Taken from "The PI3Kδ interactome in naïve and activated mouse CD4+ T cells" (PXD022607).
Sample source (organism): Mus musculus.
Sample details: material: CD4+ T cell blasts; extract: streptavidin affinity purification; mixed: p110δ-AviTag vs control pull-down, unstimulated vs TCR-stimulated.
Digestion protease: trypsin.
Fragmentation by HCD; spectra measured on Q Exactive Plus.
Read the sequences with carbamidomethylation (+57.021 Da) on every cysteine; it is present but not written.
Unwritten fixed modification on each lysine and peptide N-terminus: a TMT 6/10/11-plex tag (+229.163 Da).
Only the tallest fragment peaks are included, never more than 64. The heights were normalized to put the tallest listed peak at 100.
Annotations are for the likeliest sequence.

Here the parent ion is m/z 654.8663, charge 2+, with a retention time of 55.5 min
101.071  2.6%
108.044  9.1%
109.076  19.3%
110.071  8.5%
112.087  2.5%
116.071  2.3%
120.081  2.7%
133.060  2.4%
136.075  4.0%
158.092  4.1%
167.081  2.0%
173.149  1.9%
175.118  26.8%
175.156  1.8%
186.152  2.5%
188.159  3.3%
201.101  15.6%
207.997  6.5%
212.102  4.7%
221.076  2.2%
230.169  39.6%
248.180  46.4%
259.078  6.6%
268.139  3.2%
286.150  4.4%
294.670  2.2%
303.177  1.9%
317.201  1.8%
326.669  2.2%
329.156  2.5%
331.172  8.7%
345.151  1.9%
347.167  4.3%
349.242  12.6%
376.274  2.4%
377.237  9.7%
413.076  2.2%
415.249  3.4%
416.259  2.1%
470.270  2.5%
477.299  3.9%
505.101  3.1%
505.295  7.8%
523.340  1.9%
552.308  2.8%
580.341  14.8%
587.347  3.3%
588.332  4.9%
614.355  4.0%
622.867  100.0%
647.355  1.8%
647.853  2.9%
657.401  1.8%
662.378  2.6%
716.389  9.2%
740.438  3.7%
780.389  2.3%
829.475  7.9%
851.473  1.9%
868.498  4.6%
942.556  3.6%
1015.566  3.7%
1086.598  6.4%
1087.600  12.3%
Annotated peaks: imm Q at 101.071, imm R-NH3 at 112.087, imm F at 120.081, y1-NH3+ at 158.092, y1+ at 175.118, cleaved tag at 230.169, y2-NH3+ at 286.150, y2+ at 303.177, a1+ at 349.242, b1+ at 377.237, y3+ at 416.259, a2+ at 477.299, b2+ at 505.295, b3-CH4SO+ at 588.332, prec-CH4SO++ at 622.867, y5+ at 657.401, b4-CH4SO+ at 716.389, y6-CH4SO+ at 740.438, b4+ at 780.389, b5-CH4SO+ at 829.475, y7-CH4SO+ at 868.498, b6-CH4SO+ at 942.556
Sequences that fit: {"FQM[Oxidation]QLLQR": "99%"}
Formula: C55[13C]4H98N15[15N]O15S | Calculated mass: 1307.7223 Da | Precursor mass error: -3.2 ppm | Protein match: Condensin-2 complex subunit G2 (Ncapg2, Q6DFV1) | Residues whose order the peaks leave open: none